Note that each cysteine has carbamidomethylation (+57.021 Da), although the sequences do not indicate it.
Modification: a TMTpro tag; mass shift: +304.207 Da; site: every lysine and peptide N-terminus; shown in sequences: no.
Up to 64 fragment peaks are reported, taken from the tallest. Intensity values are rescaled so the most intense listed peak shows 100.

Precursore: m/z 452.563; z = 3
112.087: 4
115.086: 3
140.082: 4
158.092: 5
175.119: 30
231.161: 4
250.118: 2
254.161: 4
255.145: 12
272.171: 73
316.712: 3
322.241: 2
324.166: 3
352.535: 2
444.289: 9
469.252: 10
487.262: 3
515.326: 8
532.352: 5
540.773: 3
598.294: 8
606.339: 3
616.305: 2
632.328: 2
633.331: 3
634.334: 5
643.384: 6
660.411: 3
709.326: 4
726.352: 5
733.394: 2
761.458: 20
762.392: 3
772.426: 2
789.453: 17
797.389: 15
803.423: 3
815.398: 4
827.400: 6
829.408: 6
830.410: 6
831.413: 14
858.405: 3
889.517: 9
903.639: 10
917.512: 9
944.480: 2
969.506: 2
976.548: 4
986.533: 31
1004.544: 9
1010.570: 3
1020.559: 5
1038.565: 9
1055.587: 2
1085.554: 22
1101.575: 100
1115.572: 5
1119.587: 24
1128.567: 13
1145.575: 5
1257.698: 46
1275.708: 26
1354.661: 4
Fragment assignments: 272.171 [y2], 986.533 [b6-H3PO4], 175.119 [y1], 761.458 [a4], 789.453 [b4], 797.389 [y7-H3PO4], 255.145 [y2-NH3], 469.252 [y4-H3PO4], 889.517 [a5], 917.512 [b5], 598.294 [y5-H3PO4], 515.326 [b2-NH3], 643.384 [b3-NH3], 158.092 [y1-NH3], 532.352 [b2], 726.352 [y6-H3PO4], 112.087 [imm. R-NH3], 254.161 [y2-H2O], 231.161 [b1++], 660.411 [b3], 772.426 [b4-NH3]
Potential peptides: {"RAQEQS[+79.9663]PR": 0.99}
Modifications: phosphorylation on S6
Explained intensity: 42%
Precursor neutral mass: 1354.667 Da
Stretches of unproven order: none

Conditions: The sample analysed here came from Mus musculus. Sample conditions: material: chondrocytes; extract: phosphopeptide enriched (Fe-NTA); fraction: 09. Protease for the digest: trypsin. Note that the instrument was Orbitrap Fusion Lumos.